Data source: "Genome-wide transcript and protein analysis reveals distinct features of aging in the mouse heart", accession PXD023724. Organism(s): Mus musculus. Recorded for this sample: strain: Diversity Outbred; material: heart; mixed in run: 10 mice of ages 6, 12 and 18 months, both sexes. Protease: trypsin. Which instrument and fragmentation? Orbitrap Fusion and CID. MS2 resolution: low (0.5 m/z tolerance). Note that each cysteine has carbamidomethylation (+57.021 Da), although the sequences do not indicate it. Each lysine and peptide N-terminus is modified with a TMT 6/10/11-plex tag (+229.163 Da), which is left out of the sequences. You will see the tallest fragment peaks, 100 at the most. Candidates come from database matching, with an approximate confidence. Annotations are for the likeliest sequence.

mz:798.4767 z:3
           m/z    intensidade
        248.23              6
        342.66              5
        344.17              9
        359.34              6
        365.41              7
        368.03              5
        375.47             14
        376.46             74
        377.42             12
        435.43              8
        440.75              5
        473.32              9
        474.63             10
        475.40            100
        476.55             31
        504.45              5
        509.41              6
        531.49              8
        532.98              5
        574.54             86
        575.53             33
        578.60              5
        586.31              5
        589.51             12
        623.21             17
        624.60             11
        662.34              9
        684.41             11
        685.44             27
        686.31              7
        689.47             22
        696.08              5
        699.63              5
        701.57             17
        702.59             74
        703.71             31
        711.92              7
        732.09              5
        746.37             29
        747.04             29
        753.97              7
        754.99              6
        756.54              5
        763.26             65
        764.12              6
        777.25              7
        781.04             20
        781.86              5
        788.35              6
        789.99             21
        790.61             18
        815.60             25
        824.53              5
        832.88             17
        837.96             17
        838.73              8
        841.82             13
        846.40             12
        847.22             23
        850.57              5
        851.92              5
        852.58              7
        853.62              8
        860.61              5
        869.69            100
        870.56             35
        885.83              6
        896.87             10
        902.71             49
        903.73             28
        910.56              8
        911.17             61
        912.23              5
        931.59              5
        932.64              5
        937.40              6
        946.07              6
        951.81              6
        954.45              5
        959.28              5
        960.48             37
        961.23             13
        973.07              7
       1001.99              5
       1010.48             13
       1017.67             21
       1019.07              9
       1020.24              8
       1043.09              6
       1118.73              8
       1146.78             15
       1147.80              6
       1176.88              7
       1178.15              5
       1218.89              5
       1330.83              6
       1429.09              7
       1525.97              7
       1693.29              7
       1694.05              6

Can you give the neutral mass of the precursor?
2392.408 Da = 3 × (m/z − 1.00728).

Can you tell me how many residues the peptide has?
Number of residues: 18.

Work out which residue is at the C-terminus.
Lysine, symbol K.

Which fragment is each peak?
  359.34 y1-NH3+
  376.46 y1+
  377.42 y1+ isotope
  435.43 b6++
  475.40 y2+
  476.55 y2+ isotope
  509.41 y7++
  574.54 y3+
  575.53 y3+ isotope
  624.60 b10++
  699.63 b4+
  702.59 y4+
  703.71 y4+ isotope
  746.37 b12++
  756.54 b5+
  763.26 y12++
  781.04 b13-H2O++
  789.99 b13++
  815.60 y5+
  846.40 b14++
  852.58 b6-NH3+
  869.69 b6+
  870.56 b6+ isotope
  902.71 y6+
  903.73 y6+ isotope
  910.56 b15++
  960.48 b16++
  1017.67 y7+
  1146.78 y8+
  1147.80 y8+ isotope
  1176.88 b9+
  1330.83 y10+

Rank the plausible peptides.
RAELGLPPLAEDSIQVVK
Chance of being right: 0.99

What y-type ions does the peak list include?
y1, y2, y3, y4, y5, y6, y7, y8, y10 and y12.

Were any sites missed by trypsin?
Number missed: 1, directly after R1.